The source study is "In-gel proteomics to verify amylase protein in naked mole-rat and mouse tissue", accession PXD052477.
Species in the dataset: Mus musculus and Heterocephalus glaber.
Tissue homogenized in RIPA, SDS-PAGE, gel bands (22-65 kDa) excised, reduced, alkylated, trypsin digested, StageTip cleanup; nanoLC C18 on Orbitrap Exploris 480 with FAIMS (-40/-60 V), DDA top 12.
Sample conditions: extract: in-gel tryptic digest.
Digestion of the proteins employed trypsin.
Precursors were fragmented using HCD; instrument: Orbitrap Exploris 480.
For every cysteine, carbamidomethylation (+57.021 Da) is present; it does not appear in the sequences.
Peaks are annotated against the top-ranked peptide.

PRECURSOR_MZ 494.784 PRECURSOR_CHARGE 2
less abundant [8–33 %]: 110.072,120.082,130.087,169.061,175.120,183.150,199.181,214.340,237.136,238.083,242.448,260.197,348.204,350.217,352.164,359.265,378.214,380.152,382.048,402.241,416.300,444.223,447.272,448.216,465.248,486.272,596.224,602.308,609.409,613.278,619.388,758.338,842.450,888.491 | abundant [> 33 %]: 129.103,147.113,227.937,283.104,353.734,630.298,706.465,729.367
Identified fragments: y1 +K at 147.113; y2 +L at 260.197; y3 +V at 359.265; y5 +IH at 609.409; y6 +P at 706.465; y6^2+ at 353.734; b2 +[Gln->pyro-Glu]-QG at 169.061; b3 +N at 283.104; b4 +P at 380.152; b6 +IH at 630.298; b7 +V at 729.367; b8 +L at 842.450; y1-H2O at 129.103; y1-NH3 at 130.087; y7-NH3^2+ at 402.241; b6-NH3 at 613.278; a4 at 352.164; a6 at 602.308; prec-NH3^2+ at 486.272; int. HV at 237.136; int. PIH at 348.204; int. IHV at 350.217; int. PIHV at 447.272; H immonium at 110.072
Suggested sequence: [Gln->pyro-Glu]-QGNPIHVLK - 99%
Chemical formula: C45H73N13O12; Calculated monoisotopic mass: 987.5502 Da; Matched intensity: 70%; Bonds covered: 6 of 8; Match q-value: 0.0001; Protein: Angio-associated migratory cell protein (Aamp, J3QN89); Species: Mus musculus; Neutral mass: 987.553 Da